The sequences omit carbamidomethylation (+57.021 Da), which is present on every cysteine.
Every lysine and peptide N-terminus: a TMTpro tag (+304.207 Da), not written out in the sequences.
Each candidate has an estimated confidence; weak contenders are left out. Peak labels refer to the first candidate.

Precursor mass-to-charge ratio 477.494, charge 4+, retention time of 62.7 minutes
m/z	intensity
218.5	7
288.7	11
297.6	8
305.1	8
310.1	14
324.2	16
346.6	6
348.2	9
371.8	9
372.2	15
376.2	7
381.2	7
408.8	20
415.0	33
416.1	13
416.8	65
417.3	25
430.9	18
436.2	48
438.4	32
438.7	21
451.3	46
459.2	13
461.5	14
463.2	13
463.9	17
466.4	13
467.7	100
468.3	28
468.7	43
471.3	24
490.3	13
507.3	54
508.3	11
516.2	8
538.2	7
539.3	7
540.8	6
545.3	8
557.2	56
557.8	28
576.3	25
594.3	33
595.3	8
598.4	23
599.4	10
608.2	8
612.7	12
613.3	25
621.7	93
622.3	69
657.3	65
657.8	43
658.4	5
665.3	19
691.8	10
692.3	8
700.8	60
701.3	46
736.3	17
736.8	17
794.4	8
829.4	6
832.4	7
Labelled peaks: 545.3 -> y4; 692.3 -> y5; 346.6 -> y5 2+; 829.4 -> y6; 557.2 -> y8 2+; 372.2 -> y8 3+; 621.7 -> y9 2+; 657.3 -> y10 2+; 438.7 -> y10 3+; 700.8 -> y11 2+; 467.7 -> y11 3+; 736.3 -> y12 2+; 436.2 -> b1; 507.3 -> b2; 594.3 -> b3; 665.3 -> b4; 794.4 -> b5; 471.3 -> b6 2+; 608.2 -> b8 2+; 576.3 -> b3-H2O; 415.0 -> y9 3+ or y6 2+; 508.3 -> b2 isotope; 595.3 -> b3 isotope
Top hit: MASAEFHHFEQLR (prob. 0.99)
Modified residues: only the fixed ones
Calculated monoisotopic mass: 1905.9480 Da
Intensity explained: 48%
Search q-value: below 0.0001
Observed mass: 1905.947 Da
Stretches of unproven order: E10-R13

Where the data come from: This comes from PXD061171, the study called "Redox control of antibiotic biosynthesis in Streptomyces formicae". The biological material was derived from Streptomyces formicae. Sample conditions: material: whole-cell biomass; medium: SFM agar; time: 5 days growth. The protease here was trypsin. Fragmentation by CID; spectra measured on Orbitrap Eclipse. Fragment masses are of low resolution, good to about 0.5 m/z.